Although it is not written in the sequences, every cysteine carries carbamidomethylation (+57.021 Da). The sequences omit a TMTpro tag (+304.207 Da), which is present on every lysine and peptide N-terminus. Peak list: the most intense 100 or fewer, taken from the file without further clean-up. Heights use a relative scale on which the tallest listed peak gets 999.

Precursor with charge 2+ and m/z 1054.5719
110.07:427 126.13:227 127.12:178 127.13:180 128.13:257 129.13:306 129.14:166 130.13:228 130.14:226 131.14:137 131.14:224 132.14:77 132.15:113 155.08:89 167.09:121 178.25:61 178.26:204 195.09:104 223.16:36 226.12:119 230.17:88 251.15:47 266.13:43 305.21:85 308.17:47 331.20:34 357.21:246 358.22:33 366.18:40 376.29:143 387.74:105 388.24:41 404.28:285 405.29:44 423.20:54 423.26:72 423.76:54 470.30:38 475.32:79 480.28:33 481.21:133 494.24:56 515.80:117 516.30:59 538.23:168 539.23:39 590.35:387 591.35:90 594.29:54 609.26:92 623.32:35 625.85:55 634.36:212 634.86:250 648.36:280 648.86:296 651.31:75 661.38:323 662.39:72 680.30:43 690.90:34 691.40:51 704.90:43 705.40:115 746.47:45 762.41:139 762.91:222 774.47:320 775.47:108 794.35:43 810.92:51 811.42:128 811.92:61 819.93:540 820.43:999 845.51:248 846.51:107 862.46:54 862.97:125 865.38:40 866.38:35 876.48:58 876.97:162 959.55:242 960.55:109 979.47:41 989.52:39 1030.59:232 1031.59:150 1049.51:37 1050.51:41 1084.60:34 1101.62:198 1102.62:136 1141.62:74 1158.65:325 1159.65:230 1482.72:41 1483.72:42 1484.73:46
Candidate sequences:
- VADALANAAGHLDDLPGAL 0.99
Modifications: only the fixed ones
Formula: C86[13C]7H151N23[15N]2O30
Cleavages seen: 15 of 18
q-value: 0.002
Stretches of unproven order: P16-L19
Fragment annotation:
mz,ion
110.07,imm H
126.13,reporter
127.12,reporter
127.13,reporter
128.13,reporter
129.13,reporter
129.14,reporter
130.13,reporter
130.14,reporter
131.14,reporter
131.14,reporter
132.14,reporter
132.15,reporter
155.08,int PG
167.09,int GH-CO
195.09,int GH
223.16,int HL-CO
226.12,int PGA
251.15,int HL
266.13,int AGH
305.21,whole tag
308.17,int GHL
357.21,y4
358.22,y4 iso1
366.18,int HLD
376.29,a1
404.28,b1
405.29,b1 iso1
423.20,int GHLD
470.30,y5
475.32,b2
481.21,int HLDD
590.35,b3
591.35,b3 iso1
623.32,y13-H2O²⁺
648.36,b11²⁺
648.86,b11²⁺ iso1
661.38,b4
662.39,b4 iso1
704.90,b12²⁺
746.47,a5
762.41,b13²⁺
762.91,b13²⁺ iso1
774.47,b5
775.47,b5 iso1
810.92,b14-H2O²⁺
811.42,b14-NH3²⁺
811.92,b14-NH3²⁺ iso1
819.93,b14²⁺
820.43,b14²⁺ iso1
845.51,b6
846.51,b6 iso1
959.55,b7
960.55,b7 iso1
1030.59,b8
1031.59,b8 iso1
1084.60,b9-NH3
1101.62,b9
1102.62,b9 iso1
1141.62,b10-NH3
1158.65,b10
1159.65,b10 iso1

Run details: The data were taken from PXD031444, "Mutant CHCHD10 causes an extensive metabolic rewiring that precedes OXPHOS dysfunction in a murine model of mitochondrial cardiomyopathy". Species of origin: Mus musculus. Peptides were produced with trypsin as the protease. Setup: Orbitrap Fusion Lumos, HCD.